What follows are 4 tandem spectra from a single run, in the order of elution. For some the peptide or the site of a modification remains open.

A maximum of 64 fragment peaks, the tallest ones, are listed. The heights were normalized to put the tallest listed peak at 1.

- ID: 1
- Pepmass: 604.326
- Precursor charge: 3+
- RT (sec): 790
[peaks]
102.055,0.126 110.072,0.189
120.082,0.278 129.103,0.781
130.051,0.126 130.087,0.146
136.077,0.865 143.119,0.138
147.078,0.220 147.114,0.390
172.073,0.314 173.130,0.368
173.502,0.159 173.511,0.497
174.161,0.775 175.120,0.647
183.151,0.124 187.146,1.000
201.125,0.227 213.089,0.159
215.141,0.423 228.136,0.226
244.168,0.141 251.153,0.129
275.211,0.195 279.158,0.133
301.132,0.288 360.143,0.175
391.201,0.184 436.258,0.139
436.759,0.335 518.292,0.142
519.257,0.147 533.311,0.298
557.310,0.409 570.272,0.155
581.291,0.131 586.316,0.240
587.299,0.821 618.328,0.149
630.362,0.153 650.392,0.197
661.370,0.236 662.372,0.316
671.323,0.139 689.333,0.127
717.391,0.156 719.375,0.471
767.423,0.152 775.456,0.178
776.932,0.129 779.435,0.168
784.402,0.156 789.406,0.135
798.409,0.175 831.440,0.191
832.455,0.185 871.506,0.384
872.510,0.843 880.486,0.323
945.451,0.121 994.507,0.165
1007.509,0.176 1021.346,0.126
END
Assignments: 147.11 (y1 +K) | 275.21 (y2 +K) | 650.39 (y5 +EFV) | 779.44 (y6 +E) | 880.49 (y7 +T) | 798.41 (y13^2+) | 215.14 (b2 +TI) | 689.33 (b6) | 129.10 (y1-18) | 130.09 (y1-17) | 789.41 (y13-18^2+) | 671.32 (b6-18) | 784.40 (b7-18) | 187.15 (a2) | 360.14 (internal TEE) | 102.06 (Imm-E) | 110.07 (Imm-H) | 120.08 (Imm-F) | 136.08 (Imm-Y)
Top candidate: TIYHSSLQTEEFVKK isolated at M+1 (99%)

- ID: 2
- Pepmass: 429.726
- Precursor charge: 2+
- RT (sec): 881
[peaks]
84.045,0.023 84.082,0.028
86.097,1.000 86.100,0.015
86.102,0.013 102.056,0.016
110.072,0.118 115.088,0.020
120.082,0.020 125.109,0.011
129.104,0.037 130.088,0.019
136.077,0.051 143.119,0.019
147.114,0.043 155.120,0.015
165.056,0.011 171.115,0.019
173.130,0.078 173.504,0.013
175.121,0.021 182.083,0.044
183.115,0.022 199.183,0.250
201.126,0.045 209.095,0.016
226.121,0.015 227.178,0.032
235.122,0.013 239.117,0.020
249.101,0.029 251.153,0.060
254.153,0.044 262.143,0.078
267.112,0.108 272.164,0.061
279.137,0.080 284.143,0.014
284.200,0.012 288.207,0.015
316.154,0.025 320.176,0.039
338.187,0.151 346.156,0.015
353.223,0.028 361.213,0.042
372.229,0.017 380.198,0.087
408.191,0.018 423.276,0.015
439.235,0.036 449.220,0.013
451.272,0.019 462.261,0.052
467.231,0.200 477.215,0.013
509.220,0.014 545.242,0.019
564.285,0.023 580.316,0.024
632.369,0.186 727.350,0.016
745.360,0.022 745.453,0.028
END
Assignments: 182.08 (y1 +Y) | 279.14 (y2 +P) | 545.24 (y4 +HE) | 745.36 (y6 +SL) | 201.13 (b2 +LS) | 451.27 (b4 +LH) | 580.32 (b5 +E) | 727.35 (y6-18) | 183.12 (b2-18) | 173.13 (a2) | 423.28 (a4) | 239.12 (internal HE-28) | 249.10 (internal HE-18) | 251.15 (internal LH) | 267.11 (internal HE) | 320.18 (internal SLH-18) | 338.19 (internal SLH) | 380.20 (internal LHE) | 467.23 (internal SLHE) | 84.05 (Imm-E-18) | 86.10 (Imm-L/I) | 102.06 (Imm-E) | 110.07 (Imm-H) | 136.08 (Imm-Y)
Top candidate: LSLHEPY (85%)

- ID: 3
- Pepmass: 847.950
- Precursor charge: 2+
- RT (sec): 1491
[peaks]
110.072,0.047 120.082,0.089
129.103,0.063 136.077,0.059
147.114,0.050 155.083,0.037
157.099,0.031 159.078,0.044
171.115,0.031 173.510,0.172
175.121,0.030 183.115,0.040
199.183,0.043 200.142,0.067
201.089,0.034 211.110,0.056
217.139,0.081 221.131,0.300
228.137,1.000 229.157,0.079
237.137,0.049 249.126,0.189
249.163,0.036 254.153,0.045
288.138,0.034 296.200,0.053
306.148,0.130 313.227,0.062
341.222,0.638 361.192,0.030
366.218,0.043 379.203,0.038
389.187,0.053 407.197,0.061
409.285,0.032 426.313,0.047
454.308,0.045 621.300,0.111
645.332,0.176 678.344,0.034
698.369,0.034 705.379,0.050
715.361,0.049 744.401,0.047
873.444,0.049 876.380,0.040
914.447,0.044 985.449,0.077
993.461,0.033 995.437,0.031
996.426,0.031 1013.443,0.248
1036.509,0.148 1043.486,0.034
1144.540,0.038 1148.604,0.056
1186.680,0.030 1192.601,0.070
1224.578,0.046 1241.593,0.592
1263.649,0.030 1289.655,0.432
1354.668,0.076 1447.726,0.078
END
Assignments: 229.16 (y2 +PL) | 366.22 (y3 +H) | 698.37 (y6 +FNA) | 914.45 (y8 +SE) | 1043.49 (y9 +E) | 1144.54 (y10 +T) | 1241.59 (y11 +P) | 621.30 (y11^2+) | 1354.67 (y12 +L) | 228.14 (b2 +LN) | 341.22 (b3 +I) | 454.31 (b4 +L) | 1224.58 (y11-17) | 211.11 (b2-17) | 200.14 (a2) | 313.23 (a3) | 426.31 (a4) | 110.07 (Imm-H) | 120.08 (Imm-F)
Top candidate: LNILPTESEFNAHPL (99%)

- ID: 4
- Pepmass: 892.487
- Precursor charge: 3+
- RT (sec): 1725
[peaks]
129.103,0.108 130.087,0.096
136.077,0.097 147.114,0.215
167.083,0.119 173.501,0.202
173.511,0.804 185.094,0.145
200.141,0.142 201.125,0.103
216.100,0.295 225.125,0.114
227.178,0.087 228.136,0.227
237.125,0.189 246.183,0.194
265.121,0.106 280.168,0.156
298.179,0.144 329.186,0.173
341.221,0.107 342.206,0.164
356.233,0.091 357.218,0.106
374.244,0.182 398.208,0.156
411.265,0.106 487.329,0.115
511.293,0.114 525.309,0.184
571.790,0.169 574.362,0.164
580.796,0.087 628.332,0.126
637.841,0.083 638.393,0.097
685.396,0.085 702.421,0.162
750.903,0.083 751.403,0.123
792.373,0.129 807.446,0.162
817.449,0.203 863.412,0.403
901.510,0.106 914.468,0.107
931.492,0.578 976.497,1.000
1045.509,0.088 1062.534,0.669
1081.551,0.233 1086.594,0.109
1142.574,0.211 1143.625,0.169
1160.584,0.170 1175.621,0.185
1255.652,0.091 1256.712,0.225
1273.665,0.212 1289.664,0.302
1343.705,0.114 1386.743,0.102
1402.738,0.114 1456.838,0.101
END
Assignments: 147.11 (y1 +K) | 246.18 (y2 +V) | 487.33 (y4 +QI) | 1273.67 (y11) | 1386.74 (y12 +I) | 750.90 (y14^2+ +GG) | 167.08 (b3^2+ +KTC) | 1175.62 (b11) | 1289.66 (b13 +GG) | 1402.74 (b14 +I) | 129.10 (y1-18) | 130.09 (y1-17) | 1255.65 (y11-18) | 628.33 (y11-18^2+) | 914.47 (y17-17^2+) | 136.08 (Imm-Y) | 751.40 (y14^2+ isotope)
Top candidate: KTCAKSVIQLCGGINDSIPYPQIVK (35%)

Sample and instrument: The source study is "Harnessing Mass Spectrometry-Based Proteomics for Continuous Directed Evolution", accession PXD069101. The sample was taken from Saccharomyces cerevisiae. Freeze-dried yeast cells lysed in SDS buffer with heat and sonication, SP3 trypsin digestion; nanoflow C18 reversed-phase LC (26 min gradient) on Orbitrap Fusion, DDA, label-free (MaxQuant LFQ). Conditions of this sample: method: nano C18 LC, Orbitrap Fusion DDA, label-free. Cleaved with trypsin. The experiment used HCD for fragmentation.